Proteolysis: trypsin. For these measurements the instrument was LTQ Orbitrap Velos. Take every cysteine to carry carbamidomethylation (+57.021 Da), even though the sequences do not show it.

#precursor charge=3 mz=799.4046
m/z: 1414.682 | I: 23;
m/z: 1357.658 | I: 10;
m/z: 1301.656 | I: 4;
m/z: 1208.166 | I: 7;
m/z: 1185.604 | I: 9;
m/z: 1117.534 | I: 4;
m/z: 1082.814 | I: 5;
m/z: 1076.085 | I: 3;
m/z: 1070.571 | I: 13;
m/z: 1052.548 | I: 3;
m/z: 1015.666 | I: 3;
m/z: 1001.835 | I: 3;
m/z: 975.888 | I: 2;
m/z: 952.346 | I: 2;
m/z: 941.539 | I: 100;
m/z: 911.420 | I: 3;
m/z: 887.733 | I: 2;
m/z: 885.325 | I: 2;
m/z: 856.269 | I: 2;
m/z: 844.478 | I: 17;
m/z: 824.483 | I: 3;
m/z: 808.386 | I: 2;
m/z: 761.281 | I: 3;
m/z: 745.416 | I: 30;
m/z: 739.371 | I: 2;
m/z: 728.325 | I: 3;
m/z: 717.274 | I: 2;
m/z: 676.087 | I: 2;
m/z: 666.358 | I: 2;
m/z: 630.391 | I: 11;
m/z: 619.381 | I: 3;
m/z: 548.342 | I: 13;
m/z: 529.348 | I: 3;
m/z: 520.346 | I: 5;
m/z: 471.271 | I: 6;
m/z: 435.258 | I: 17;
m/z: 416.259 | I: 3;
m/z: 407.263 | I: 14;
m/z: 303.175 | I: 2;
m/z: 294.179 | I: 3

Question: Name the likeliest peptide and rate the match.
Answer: [Gln->pyro-Glu]-QPLLIAESFGGDDEPVDTLLQR
How sure: 99%
Alternative assignments: nothing close

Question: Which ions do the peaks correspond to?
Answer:
| m/z | ion |
|---|---|
| 941.539 | y8 |
| 745.416 | y6 |
| 1414.682 | y13 |
| 844.478 | y7 |
| 435.258 | b4 |
| 407.263 | a4 |
| 1070.571 | y9 |
| 548.342 | b5 |
| 630.391 | y5 |
| 1357.658 | y12 |
| 1185.604 | y10 |
| 471.271 | y8++ |
| 520.346 | a5 |
| 416.259 | y3 |
| 294.179 | a3 |
| 619.381 | b6 |
| 529.348 | y4 |
| 303.175 | y2 |

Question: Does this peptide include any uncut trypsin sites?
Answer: No missed cleavages.

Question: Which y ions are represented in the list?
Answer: y2, y3, y4, y5, y6, y7, y8, y9, y10, y12 and y13.

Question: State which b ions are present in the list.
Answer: b4, b5 and b6.

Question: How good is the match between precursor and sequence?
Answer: Calc. m/z 799.4042, error +0.5 ppm.